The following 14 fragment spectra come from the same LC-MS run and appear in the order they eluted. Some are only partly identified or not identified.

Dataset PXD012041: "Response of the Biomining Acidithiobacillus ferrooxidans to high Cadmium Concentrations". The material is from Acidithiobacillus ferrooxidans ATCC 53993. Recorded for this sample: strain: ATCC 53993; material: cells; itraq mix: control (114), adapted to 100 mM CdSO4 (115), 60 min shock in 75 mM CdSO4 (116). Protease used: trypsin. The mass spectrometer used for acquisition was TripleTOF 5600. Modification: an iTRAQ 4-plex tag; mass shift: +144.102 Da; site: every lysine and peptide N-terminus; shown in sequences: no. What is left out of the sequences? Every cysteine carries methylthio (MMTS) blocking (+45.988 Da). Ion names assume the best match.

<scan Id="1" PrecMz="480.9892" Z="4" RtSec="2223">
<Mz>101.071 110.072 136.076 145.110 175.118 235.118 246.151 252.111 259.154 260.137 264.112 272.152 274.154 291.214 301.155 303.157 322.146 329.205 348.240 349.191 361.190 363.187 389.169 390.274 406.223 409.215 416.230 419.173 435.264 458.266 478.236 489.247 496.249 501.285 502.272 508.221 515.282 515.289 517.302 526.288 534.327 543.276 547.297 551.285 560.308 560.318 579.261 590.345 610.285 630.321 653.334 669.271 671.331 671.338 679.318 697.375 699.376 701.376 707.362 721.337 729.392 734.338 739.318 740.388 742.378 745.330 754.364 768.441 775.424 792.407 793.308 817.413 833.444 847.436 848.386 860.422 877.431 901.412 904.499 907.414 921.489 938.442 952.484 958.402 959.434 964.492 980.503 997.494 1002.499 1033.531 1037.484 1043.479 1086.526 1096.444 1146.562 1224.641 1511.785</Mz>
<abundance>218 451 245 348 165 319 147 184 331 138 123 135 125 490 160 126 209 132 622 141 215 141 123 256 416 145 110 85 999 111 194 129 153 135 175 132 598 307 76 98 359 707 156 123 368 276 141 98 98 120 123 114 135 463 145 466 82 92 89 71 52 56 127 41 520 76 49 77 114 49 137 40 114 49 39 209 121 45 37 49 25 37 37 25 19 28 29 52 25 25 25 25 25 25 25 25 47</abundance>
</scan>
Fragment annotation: 101.071 -> imm(Q), 110.072 -> imm(H), 136.076 -> imm(Y), 145.110 -> cleaved tag, 175.118 -> y1, 272.152 -> y5-17^2+, 349.191 -> y6^2+, 409.215 -> b2, 478.236 -> b3-18, 496.249 -> b3, 560.318 -> y5, 610.285 -> b4, 679.318 -> b5-18, 697.375 -> y6, 792.407 -> b6-18, 860.422 -> y7, 907.414 -> b7-17, 997.494 -> y8, 1224.641 -> y10
Best hit: TYSNSLNHYHGQTVR
Probability correct: 99%
Also possible: none in contention
Order taken from the database: T1-Y2, L6-N7, G11-V14

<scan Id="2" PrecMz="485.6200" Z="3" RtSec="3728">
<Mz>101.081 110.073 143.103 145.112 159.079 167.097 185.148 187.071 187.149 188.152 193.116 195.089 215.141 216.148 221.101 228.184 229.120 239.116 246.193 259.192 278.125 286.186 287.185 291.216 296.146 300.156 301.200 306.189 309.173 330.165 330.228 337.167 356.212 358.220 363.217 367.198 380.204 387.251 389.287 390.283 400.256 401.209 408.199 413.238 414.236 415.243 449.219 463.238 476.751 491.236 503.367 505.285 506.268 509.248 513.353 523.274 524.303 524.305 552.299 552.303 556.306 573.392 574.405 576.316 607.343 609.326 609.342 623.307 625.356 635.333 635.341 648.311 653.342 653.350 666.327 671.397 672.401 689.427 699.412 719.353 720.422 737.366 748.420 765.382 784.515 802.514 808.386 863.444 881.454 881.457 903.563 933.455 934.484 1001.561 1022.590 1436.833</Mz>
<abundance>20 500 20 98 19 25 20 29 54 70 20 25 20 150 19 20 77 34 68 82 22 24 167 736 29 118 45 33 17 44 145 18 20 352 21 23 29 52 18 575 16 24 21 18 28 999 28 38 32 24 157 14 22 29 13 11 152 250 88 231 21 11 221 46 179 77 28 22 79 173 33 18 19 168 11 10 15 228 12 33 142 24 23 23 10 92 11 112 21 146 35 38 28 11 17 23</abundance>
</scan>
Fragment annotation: 110.073 -> imm(H), 187.071 -> int(DA), 188.152 -> a1, 195.089 -> int(GH), 215.141 -> int(TL), 216.148 -> b1, 221.101 -> int(HT-18), 229.120 -> int(LD), 239.116 -> int(HT), 259.192 -> a2, 287.185 -> b2, 291.216 -> y1, 300.156 -> int(LDA), 330.165 -> int(TLD), 330.228 -> a3, 358.220 -> b3, 390.283 -> y2, 413.238 -> int(LDAL), 415.243 -> b4, 476.751 -> b9^2+, 503.367 -> y3, 524.305 -> a5, 552.303 -> b5, 574.405 -> y4, 625.356 -> a6, 635.341 -> b6-18, 653.350 -> b6, 672.401 -> y5-17, 689.427 -> y5, 748.420 -> b7-18, 784.515 -> y6-18, 802.514 -> y6, 863.444 -> b8-18, 881.457 -> b8, 903.563 -> y7, 934.484 -> b9-18
Best hit: AAAGHTLDALVK
Probability correct: 99%
Also possible: none in contention
Order taken from the database: none

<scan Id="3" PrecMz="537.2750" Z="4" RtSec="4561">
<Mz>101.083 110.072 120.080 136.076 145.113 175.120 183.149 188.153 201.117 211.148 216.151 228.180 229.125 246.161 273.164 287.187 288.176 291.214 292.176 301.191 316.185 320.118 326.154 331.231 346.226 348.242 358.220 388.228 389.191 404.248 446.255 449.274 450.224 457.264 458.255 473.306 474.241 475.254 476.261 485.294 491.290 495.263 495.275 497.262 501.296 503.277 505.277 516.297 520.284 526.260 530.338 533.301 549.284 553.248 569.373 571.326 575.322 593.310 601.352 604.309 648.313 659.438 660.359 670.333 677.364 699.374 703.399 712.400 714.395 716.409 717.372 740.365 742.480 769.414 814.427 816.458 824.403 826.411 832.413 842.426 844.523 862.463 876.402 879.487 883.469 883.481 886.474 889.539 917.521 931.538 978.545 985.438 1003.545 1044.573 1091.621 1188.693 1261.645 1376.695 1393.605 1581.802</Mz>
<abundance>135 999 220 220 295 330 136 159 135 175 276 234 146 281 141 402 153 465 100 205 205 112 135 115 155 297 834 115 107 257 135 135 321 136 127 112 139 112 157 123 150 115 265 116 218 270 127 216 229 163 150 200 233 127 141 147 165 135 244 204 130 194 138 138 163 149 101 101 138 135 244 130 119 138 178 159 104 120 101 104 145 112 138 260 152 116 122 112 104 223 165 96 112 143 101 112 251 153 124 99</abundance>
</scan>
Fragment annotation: 110.072 -> imm(H), 120.080 -> imm(F), 188.153 -> a1, 287.187 -> b2, 291.214 -> y1, 358.220 -> b3, 491.290 -> y3, 495.275 -> b4, 648.313 -> b11-18^2+, 677.364 -> y5, 826.411 -> y13^2+, 1261.645 -> y9, 1376.695 -> y10
Best hit: AAAHAGFDLEWRGEAEK
Probability correct: 99%
Also possible: none in contention
Order taken from the database: A1-A2, A5-F7, L9-R12, G13-E14, A15-E16

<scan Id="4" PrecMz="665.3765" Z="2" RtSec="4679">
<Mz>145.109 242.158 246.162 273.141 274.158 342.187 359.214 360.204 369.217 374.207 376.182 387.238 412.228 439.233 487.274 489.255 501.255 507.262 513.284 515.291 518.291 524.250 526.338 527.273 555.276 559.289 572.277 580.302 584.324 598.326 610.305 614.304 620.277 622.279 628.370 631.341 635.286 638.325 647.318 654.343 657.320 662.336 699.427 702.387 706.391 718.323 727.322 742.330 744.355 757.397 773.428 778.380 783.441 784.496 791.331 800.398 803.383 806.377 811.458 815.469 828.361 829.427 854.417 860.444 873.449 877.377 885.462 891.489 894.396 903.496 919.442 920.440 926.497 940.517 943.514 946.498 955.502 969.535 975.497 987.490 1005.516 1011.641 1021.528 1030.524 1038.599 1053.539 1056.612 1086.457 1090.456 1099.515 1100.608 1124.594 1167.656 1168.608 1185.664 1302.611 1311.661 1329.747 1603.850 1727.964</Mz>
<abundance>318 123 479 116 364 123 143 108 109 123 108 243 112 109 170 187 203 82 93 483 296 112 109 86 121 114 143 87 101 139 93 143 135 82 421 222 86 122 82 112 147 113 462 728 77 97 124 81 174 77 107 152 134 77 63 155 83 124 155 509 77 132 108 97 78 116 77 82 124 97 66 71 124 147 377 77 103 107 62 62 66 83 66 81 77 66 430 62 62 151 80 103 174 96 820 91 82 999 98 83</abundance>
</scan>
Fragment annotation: 145.109 -> cleaved tag, 246.162 -> a1, 369.217 -> b2-18, 387.238 -> b2, 515.291 -> b3, 628.370 -> b4, 631.341 -> y6, 699.427 -> b5, 702.387 -> y7, 815.469 -> y8, 926.497 -> y9-17, 943.514 -> y9, 1038.599 -> y10-18, 1056.612 -> y10, 1329.747 -> prec
Best hit: ELQLAIAANSR
Probability correct: 99%
Also possible: none in contention
Order taken from the database: I6-R11

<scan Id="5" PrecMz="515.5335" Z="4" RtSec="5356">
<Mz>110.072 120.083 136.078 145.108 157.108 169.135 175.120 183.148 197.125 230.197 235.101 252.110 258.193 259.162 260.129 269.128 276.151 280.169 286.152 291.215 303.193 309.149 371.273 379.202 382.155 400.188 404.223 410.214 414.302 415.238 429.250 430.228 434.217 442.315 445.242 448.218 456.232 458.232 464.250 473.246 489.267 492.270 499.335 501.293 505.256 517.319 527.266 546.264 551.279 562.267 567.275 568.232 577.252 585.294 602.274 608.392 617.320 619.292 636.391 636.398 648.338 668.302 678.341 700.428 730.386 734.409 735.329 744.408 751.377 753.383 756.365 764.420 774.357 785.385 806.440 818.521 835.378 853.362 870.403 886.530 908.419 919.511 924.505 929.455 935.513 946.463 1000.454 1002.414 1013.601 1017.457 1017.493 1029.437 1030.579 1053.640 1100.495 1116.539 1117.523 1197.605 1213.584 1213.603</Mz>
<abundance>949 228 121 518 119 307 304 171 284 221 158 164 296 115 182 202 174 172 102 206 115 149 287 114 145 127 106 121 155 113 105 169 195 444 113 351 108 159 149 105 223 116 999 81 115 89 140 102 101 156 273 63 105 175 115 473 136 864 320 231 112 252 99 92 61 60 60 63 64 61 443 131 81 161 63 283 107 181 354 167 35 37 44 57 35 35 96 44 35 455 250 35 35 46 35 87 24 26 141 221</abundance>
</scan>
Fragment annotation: 110.072 -> imm(H), 120.083 -> imm(F), 145.108 -> cleaved tag, 157.108 -> y1-18, 175.120 -> y1, 230.197 -> a1, 252.110 -> int(NH), 258.193 -> b1, 286.152 -> y2-17, 371.273 -> b2, 434.217 -> y3, 442.315 -> b3, 499.335 -> b4, 562.267 -> y4, 602.274 -> y5-17, 619.292 -> y5, 636.398 -> b5, 756.365 -> y6, 853.362 -> y7-17, 870.403 -> y7, 1000.454 -> y8-17, 1017.457 -> y8, 1116.539 -> y9, 1213.584 -> y10
Best hit: ILAGHPIPVFNHGQMQR
Probability correct: 99%
Also possible: none in contention
Order taken from the database: P6-I7, M15-Q16

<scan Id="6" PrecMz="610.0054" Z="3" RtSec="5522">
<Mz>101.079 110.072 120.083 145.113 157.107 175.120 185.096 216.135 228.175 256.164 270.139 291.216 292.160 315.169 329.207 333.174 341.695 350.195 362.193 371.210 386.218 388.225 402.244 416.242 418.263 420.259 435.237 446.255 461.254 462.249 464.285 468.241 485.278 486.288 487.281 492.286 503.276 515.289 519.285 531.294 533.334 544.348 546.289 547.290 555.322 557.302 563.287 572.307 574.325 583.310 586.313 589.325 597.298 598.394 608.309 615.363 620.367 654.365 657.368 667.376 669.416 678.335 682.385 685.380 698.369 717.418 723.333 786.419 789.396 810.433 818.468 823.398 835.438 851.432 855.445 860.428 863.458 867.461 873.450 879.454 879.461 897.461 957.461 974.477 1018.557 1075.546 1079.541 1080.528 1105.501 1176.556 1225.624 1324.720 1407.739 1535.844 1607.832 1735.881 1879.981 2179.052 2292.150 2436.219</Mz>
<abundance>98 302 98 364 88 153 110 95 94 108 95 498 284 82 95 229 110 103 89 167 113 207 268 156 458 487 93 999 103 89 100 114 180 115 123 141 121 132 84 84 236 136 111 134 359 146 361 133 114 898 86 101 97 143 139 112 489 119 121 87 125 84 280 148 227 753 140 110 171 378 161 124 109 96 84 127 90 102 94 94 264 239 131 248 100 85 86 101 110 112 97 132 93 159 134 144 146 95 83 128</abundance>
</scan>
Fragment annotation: 110.072 -> imm(H), 291.216 -> y1, 292.160 -> b4^2+, 333.174 -> b2, 341.695 -> b5^2+, 402.244 -> y2-18, 418.263 -> a3, 420.259 -> y2, 446.255 -> b3, 533.334 -> y3, 547.290 -> b9-18^2+, 583.310 -> b4, 620.367 -> y4, 682.385 -> b5, 717.418 -> y5, 810.433 -> b6, 818.468 -> y6, 879.461 -> b7-18, 897.461 -> b7, 1535.844 -> y13-17
Best hit: MGIHVQSLTPSIEK
Probability correct: 99%
Also possible: none in contention
Order taken from the database: M1-G2

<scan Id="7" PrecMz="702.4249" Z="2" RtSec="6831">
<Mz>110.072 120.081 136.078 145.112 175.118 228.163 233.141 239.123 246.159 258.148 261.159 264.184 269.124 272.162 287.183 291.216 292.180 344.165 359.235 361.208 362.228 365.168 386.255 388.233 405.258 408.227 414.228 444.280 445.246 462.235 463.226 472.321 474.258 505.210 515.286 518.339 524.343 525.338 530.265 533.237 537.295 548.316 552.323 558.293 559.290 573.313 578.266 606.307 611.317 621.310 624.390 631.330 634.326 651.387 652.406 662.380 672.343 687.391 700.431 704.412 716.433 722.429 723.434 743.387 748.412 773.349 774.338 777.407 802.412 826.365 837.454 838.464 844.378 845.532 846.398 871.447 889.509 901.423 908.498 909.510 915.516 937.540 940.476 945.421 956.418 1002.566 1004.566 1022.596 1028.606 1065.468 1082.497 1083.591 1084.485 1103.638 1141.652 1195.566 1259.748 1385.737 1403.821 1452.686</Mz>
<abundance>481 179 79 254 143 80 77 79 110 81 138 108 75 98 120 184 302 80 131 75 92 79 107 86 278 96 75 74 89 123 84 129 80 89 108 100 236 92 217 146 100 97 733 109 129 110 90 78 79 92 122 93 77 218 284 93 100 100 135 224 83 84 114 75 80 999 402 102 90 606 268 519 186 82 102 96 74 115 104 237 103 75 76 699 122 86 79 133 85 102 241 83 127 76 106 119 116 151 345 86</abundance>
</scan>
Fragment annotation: 136.078 -> imm(Y), 175.118 -> y1, 246.159 -> b1, 359.235 -> b2, 472.321 -> b3, 687.391 -> y5-17, 700.431 -> b5, 704.412 -> y5, 802.412 -> y6-17, 915.516 -> y7-17, 1141.652 -> y9-17
Best hit: TLLLDYLRPR
Probability correct: 90%
Also possible: none in contention
Order taken from the database: L4-D5, Y6-P9

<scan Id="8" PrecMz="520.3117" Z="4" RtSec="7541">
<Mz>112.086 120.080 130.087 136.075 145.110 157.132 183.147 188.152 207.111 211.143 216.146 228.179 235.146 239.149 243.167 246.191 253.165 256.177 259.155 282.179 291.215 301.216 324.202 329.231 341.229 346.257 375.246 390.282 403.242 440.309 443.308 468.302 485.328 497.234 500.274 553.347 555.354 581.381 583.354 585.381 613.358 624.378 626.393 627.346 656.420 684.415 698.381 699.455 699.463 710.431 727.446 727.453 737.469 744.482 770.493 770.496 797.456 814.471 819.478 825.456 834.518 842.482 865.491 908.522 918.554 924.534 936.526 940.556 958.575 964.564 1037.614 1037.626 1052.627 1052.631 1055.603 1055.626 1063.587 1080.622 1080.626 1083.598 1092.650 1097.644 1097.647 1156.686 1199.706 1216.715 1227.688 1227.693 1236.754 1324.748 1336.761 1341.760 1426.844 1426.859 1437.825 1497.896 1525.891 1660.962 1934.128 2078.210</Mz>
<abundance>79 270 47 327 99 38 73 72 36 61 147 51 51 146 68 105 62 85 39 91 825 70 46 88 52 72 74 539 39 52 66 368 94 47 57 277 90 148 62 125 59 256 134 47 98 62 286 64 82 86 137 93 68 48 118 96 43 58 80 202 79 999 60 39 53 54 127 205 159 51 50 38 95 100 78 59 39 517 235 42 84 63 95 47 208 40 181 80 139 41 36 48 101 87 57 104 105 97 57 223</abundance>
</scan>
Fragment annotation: 112.086 -> imm(R-17), 120.080 -> imm(F), 136.075 -> imm(Y), 145.110 -> cleaved tag, 183.147 -> int(PL-28), 188.152 -> a1, 211.143 -> int(PL), 216.146 -> b1, 228.179 -> int(VR-28), 243.167 -> b3^2+, 256.177 -> int(VR), 282.179 -> int(PLA), 291.215 -> y1, 329.231 -> b2, 390.282 -> y2, 403.242 -> int(VRF), 468.302 -> b3-17, 485.328 -> b3, 553.347 -> y3, 581.381 -> b4-17, 624.378 -> y4, 699.463 -> a5, 710.431 -> b5-17, 727.453 -> b5, 737.469 -> y5, 797.456 -> y12^2+, 825.456 -> b6-17, 834.518 -> y6, 842.482 -> b6, 924.534 -> b7-17, 964.564 -> y7-17, 1080.626 -> b8-17, 1097.647 -> b8, 1227.693 -> b9-17, 1236.754 -> y9, 1324.748 -> b10-17, 1341.760 -> b10, 1437.825 -> b11-17, 1497.896 -> a12, 1525.891 -> b12
Best hit: ALRLEDVRFPLAYVK
Probability correct: 50%
Also possible: ALRLEDVRFPIAYVK (confidence 50%)
Leucine and isoleucine cannot be told apart here.

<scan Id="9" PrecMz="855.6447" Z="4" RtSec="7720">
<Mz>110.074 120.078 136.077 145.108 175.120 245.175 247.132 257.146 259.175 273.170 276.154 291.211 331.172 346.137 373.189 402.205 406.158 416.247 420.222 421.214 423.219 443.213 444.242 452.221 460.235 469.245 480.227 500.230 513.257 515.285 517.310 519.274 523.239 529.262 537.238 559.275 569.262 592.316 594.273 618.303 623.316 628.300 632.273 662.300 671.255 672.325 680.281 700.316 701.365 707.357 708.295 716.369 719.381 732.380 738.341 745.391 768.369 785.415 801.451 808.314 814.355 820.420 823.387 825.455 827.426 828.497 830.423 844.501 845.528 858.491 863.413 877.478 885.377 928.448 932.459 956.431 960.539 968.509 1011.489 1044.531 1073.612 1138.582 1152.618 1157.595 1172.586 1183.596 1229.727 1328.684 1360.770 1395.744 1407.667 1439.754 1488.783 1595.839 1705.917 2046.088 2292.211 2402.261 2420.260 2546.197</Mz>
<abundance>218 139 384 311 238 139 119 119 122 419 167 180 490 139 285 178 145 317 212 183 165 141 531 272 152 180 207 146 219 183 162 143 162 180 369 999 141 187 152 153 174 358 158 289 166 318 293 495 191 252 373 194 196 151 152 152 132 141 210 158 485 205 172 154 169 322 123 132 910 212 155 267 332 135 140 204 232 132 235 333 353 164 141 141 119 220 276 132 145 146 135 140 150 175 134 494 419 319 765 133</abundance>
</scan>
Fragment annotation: 120.078 -> imm(F), 136.077 -> imm(Y), 175.120 -> y1, 452.221 -> a3, 480.227 -> b3, 537.238 -> b4, 700.316 -> b5, 814.355 -> b6, 828.497 -> y6-17, 845.528 -> y6, 885.377 -> b7, 956.431 -> b8, 1229.727 -> y10, 1360.770 -> y11
Best hit: DGYGYNAATDEYGDM(ox)FEMGVIDPTKVTR
Probability correct: 80%
Also possible: DGYGYNAATDEYGDMFEM(ox)GVIDPTKVTR (confidence 10%)
The peaks do not settle the modification site.

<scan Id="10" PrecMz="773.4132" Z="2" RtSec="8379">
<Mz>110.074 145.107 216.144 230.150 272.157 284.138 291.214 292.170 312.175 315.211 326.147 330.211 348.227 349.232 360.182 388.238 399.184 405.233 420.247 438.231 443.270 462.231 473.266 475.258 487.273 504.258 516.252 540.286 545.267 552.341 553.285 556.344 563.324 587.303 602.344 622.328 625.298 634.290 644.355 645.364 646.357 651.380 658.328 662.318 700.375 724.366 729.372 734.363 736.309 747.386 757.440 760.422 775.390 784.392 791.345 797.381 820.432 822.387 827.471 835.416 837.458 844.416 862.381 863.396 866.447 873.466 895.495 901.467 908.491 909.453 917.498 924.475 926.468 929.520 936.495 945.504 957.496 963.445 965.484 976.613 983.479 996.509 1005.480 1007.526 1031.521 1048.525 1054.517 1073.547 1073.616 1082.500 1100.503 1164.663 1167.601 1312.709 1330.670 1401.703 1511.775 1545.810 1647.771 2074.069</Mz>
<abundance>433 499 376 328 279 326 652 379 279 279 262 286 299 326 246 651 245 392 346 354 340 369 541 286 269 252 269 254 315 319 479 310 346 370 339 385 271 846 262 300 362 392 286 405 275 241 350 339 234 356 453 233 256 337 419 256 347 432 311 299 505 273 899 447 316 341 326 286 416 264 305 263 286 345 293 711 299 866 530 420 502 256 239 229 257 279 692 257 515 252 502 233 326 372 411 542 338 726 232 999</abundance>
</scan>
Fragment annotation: 145.107 -> cleaved tag, 216.144 -> b1, 563.324 -> b4, 820.432 -> y8, 965.484 -> y9-18, 983.479 -> y9, 1054.517 -> y10, 1167.601 -> y11, 1330.670 -> y12, 1545.810 -> prec
Best hit: AYLAYAMSVVTGR
Probability correct: 90%
Also possible: none in contention
Order taken from the database: A6-R13

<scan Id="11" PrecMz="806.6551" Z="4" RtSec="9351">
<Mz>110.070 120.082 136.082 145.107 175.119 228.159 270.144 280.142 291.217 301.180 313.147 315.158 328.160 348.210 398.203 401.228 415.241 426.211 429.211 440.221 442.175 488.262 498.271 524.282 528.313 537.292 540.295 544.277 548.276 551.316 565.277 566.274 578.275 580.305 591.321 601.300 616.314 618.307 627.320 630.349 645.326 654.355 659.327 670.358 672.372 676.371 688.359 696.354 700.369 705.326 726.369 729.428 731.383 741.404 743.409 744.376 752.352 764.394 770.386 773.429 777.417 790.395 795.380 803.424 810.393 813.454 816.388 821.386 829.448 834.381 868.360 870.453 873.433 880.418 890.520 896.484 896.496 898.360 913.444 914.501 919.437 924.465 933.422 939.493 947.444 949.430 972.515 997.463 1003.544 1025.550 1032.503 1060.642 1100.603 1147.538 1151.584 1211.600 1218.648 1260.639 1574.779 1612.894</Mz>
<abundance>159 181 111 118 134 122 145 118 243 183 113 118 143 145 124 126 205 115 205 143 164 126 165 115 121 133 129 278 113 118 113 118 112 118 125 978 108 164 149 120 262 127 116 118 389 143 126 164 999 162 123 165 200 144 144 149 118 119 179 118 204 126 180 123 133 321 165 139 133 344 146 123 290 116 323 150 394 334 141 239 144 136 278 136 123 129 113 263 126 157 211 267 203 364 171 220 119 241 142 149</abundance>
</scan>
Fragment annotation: 120.082 -> imm(F), 145.107 -> cleaved tag, 175.119 -> y1, 415.241 -> b3, 544.277 -> b4, 565.277 -> y4, 601.300 -> b5, 672.372 -> a6, 700.369 -> b6, 705.326 -> y6-64, 813.454 -> b7, 896.496 -> b8-18, 898.360 -> y7, 914.501 -> b8, 1032.503 -> y9-64, 1147.538 -> y10-64
Best hit: VGNEGVITVEEGSGLANELDVVEGM(ox)QFDR
Probability correct: 90%
Also possible: none in contention
Order taken from the database: V1-N3, V9-V22, E23-M25, Q26-D28

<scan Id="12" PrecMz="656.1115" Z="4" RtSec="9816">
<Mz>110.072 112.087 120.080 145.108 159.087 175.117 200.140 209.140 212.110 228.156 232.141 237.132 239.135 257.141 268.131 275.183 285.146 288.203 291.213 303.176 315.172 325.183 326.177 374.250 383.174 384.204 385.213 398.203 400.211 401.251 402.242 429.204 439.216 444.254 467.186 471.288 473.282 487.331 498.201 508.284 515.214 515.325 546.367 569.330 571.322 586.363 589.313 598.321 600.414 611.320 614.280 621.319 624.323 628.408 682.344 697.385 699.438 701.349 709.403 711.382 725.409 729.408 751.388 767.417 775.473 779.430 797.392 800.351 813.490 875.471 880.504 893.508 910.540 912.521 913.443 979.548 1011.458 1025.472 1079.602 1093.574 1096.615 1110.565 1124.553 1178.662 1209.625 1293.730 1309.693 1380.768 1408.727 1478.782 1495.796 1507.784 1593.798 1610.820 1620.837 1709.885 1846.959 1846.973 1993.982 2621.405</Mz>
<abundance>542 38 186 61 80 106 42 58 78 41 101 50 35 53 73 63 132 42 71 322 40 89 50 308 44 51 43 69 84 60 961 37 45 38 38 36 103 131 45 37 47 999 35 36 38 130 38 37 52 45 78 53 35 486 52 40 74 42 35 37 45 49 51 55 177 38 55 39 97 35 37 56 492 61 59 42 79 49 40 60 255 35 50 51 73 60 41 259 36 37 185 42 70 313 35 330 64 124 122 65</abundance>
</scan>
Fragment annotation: 110.072 -> imm(H), 112.087 -> imm(R-17), 120.080 -> imm(F), 145.108 -> cleaved tag, 175.117 -> y1, 232.141 -> b1, 237.132 -> int(HV), 275.183 -> a2, 288.203 -> y2, 303.176 -> b2, 325.183 -> int(PNL), 374.250 -> a3, 385.213 -> y3-17, 402.242 -> b3, 467.186 -> int(HVDD), 473.282 -> y4, 487.331 -> a4, 515.325 -> b4, 569.330 -> y5-17, 586.363 -> y5, 600.414 -> a5, 628.408 -> b5, 699.438 -> y6, 775.473 -> b6, 797.392 -> y14-17^2+, 813.490 -> y7, 893.508 -> y8-17, 910.540 -> y8, 912.521 -> b7, 1079.602 -> y9-17, 1096.615 -> y9, 1380.768 -> y12, 1478.782 -> y13-17, 1495.796 -> y13, 1507.784 -> b13-18, 1593.798 -> y14-17, 1610.820 -> y14, 1709.885 -> y15, 1846.973 -> y16, 2621.405 -> prec
Best hit: SAVLLFHVDDAGRWPNLLANLR
Probability correct: 99%
Also possible: none in contention
Order taken from the database: A11-R13, A19-N20

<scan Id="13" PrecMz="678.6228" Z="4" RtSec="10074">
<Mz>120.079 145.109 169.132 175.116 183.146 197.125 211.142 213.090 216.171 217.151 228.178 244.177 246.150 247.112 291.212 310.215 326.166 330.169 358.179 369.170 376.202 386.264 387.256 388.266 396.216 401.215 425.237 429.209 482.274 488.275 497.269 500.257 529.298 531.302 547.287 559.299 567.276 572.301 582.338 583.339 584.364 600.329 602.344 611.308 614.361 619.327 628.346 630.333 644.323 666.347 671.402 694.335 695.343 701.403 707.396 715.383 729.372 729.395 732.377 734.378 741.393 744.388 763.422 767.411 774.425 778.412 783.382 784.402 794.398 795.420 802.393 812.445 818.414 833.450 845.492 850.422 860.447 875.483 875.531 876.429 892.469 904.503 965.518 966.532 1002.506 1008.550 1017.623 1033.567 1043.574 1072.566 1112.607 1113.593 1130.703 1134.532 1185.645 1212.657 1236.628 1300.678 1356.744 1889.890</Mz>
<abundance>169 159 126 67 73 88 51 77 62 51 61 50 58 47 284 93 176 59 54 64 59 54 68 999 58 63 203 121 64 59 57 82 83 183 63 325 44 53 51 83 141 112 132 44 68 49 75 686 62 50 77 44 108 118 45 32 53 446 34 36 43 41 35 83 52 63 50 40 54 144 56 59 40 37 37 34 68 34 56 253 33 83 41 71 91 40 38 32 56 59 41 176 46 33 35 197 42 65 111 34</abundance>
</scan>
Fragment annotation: 120.079 -> imm(F), 145.109 -> cleaved tag, 291.212 -> y1, 326.166 -> int(IDP), 388.266 -> y2, 425.237 -> int(PVID), 429.209 -> int(PPYA), 531.302 -> a4, 559.299 -> b4, 628.346 -> y23^4+, 630.333 -> b5, 701.403 -> a6, 729.395 -> b6, 763.422 -> y14-17^2+, 860.447 -> b7, 904.503 -> prec^3+, 1033.567 -> y9
Best hit: GPPYAVMPVIDPIIAGTGFSPVPK
Probability correct: 90%
Also possible: none in contention
Order taken from the database: P2-Y4, P8-A15, G16-V22

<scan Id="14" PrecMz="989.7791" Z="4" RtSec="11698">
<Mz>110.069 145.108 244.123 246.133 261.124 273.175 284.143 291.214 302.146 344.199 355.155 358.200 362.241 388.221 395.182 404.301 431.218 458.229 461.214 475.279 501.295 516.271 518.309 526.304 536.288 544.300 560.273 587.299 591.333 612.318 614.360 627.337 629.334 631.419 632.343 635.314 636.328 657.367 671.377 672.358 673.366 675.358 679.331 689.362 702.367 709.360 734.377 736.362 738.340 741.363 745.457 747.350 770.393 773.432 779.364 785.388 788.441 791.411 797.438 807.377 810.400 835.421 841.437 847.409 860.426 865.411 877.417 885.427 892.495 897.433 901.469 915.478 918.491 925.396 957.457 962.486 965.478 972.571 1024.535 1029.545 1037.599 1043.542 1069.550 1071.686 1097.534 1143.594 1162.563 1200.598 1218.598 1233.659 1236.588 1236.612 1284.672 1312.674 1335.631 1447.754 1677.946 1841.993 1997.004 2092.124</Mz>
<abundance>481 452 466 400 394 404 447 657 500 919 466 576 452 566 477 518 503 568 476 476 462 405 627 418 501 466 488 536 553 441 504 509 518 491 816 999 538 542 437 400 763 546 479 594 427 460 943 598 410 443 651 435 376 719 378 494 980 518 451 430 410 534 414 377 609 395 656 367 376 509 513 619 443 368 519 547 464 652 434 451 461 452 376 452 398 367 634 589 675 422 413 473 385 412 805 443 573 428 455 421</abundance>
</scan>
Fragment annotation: 110.069 -> imm(H), 145.108 -> cleaved tag, 291.214 -> y1, 344.199 -> b3, 404.301 -> y2, 526.304 -> b5-18, 631.419 -> y4, 673.366 -> b6, 901.469 -> b8, 1071.686 -> y8, 1143.594 -> b10
Best hit: GAAVTEVEIEGVLHEYSSIEGVQEDVVDILLNLK
Probability correct: 60%
Also possible: anything else (confidence 40%)